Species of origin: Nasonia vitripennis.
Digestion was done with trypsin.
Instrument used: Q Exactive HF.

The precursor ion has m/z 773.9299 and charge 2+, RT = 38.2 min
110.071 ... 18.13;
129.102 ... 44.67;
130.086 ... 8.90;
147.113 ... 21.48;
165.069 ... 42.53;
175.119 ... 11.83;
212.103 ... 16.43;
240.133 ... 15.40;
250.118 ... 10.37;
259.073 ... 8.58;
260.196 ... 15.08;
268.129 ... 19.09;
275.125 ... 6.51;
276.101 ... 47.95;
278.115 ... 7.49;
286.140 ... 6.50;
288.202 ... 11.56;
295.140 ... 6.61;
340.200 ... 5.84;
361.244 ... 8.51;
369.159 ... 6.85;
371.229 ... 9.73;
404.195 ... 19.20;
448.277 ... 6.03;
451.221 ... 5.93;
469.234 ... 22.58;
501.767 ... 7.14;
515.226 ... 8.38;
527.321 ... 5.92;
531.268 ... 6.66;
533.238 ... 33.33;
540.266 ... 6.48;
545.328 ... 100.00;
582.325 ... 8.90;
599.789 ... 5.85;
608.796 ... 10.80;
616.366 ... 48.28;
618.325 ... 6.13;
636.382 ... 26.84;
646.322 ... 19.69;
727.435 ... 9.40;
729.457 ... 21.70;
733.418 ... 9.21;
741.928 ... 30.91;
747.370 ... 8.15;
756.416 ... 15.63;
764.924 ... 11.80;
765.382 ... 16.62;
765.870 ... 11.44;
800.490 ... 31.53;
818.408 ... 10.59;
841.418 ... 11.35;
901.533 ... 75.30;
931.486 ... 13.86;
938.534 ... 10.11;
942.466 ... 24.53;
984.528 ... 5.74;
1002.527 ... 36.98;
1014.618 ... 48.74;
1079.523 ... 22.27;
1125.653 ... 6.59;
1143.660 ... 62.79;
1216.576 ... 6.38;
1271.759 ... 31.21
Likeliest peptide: M(ox)QKEITALAPSTIK
Assignment confidence: near certain
Modified residues: oxidation on M1
Theoretical neutral mass: 1545.8436 Da
Precursor mass error: +1.0 ppm
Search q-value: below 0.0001
Residues whose order the peaks leave open: M1-Q2
Annotation:
m/z 545.328: y5
m/z 901.533: y9
m/z 1143.660: y11
m/z 1014.618: y10
m/z 616.366: y6
m/z 276.101: b2
m/z 129.102: y1-H2O
m/z 1002.527: b9
m/z 533.238: b4
m/z 800.490: y8
m/z 1271.759: y12
m/z 741.928: p-CH4SO²⁺
m/z 636.382: y12²⁺
m/z 729.457: y7
m/z 147.113: y1
m/z 646.322: b5
m/z 404.195: b3
m/z 268.129: int(PST-H2O)
m/z 212.103: b2-CH4SO
m/z 260.196: y2
m/z 931.486: b8
m/z 764.924: p-H2O²⁺
m/z 818.408: b7
m/z 938.534: b9-CH4SO
m/z 371.229: int(KEI)
m/z 130.086: y1-NH3
m/z 582.325: b5-CH4SO
m/z 259.073: b2-NH3
m/z 361.244: y3
m/z 515.226: b4-H2O
m/z 747.370: b6
m/z 501.767: b9²⁺
m/z 1125.653: y11-H2O
m/z 286.140: int(PST)
m/z 618.325: a5
m/z 448.277: y4
m/z 527.321: y5-H2O
m/z 340.200: b3-CH4SO